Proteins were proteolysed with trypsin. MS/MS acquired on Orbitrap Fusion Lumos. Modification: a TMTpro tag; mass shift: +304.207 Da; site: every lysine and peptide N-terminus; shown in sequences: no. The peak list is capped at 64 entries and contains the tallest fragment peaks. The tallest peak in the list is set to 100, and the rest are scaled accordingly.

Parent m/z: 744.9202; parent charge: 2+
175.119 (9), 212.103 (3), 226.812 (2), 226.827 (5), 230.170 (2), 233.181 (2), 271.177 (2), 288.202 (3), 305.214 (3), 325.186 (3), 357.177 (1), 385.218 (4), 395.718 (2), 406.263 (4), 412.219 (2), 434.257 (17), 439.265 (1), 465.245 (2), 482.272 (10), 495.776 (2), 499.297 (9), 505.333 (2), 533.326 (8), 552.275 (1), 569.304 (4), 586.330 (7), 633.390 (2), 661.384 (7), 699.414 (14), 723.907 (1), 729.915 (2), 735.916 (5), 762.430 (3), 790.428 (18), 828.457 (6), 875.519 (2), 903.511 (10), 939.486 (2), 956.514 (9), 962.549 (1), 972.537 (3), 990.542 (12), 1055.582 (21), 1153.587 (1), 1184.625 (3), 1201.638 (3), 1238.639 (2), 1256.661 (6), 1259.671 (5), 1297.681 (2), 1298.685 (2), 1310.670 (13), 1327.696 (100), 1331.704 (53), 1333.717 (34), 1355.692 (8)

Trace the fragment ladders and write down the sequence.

Converting the precursor at m/z 744.9202 (2+) to neutral mass gives 1487.826 Da.

We read the y series from the C-terminus, starting from water plus a proton (19.018):
y1 175.119: +156.101 = R
y2 288.202: +113.083 = L/I
y4 499.297: +211.095 = a mass that would fit N + P
y5 586.330: +87.033 = S
y6 699.414: +113.084 = L/I
y7 828.457: +129.043 = E
y8 956.514: +128.057 = Q
y9 1055.582: +99.068 = V
From the final y ion to the whole peptide (MH+): 433.25 = E with the terminal +304.21

Series: b; read from: N-terminus; start: a proton (1.007):
b1 434.257: +433.250 = E with the terminal +304.21
b2 533.326: +99.069 = V
b3 661.384: +128.058 = Q
b4 790.428: +129.044 = E
b5 903.511: +113.083 = L/I
b6 990.542: +87.031 = S
b8 1201.638: +211.096 = a mass that would fit N + P
From the last b ion up to MH+ less water: 269.18 = a mass that would fit L/I + R

Partial sequence: EVQELS{211.096}LR. Mass does not tell L from I, so L stands for either.

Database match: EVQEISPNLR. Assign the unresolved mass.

211.096 = PN (calculated 211.096)
The whole peptide comes to 1487.827 Da, against 1487.826 measured.

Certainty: confident, 99%
Peak annotations: y1 +R at 175.119 | y2 +L at 288.202 | y4 +PN at 499.297 | y5 +S at 586.330 | y6 +I at 699.414 | y7 +E at 828.457 | y8 +Q at 956.514 | y9 +V at 1055.582 | b1 +E at 434.257 | b2 +V at 533.326 | b3 +Q at 661.384 | b4 +E at 790.428 | b5 +I at 903.511 | b6 +S at 990.542 | b8 +PN at 1201.638 | y2-NH3 at 271.177 | y3-NH3 at 385.218 | y4-NH3 at 482.272 | y5-NH3 at 569.304 | y8-NH3 at 939.486 | b6-H2O at 972.537 | a1 at 406.263 | a2 at 505.333 | a3 at 633.390 | a4 at 762.430 | a5 at 875.519 | a6 at 962.549 | precursor-H2O(2+) at 735.916 | int. PN at 212.103 | int. PNL at 325.186 | int. VQE at 357.177 | int. ISPN at 412.219 | intact tag at 305.214